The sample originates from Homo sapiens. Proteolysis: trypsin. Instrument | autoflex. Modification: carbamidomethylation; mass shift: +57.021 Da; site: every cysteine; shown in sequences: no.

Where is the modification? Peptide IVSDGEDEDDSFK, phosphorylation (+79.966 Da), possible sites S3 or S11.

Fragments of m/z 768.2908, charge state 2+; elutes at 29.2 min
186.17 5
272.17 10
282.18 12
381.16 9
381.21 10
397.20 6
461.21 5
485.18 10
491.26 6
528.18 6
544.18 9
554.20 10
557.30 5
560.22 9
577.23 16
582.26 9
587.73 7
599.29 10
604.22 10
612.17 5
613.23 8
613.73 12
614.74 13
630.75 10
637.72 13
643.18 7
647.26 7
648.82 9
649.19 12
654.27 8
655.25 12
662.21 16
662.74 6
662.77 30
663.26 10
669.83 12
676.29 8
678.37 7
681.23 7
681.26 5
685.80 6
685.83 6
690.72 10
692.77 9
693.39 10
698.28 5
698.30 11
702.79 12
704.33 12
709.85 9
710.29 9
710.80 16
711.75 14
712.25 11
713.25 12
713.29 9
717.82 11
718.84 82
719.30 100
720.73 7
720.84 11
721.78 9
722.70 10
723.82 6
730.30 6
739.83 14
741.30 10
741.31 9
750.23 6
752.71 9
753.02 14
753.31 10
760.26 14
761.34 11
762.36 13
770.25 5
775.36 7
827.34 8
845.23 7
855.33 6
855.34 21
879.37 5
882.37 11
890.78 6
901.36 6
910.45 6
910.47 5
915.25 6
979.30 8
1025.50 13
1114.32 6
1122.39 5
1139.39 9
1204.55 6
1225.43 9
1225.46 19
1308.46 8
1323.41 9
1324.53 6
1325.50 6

S3 is the site: IVS(+79.97)DGEDEDDSFK. Putting the modification on S3 matches y3 at 381.21, b6 at 681.26 and y7 at 855.34; putting it on S11 does not.

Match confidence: very strong, 99%
What each peak is:
719.30	precursor-H3PO4^2
662.77	y12-H3PO4^2
855.34	y7
1225.46	y11-H3PO4
662.21	y11^2
711.75	y12^2
613.73	y11-H3PO4^2 13C
282.18	b3-H3PO4
698.30	b7-H3PO4
381.21	y3
1323.41	y11
1139.39	y10-NH3
613.23	y11-H3PO4^2
827.34	b8-H3PO4
397.20	b4-H3PO4
1324.53	y12-H3PO4
681.26	b6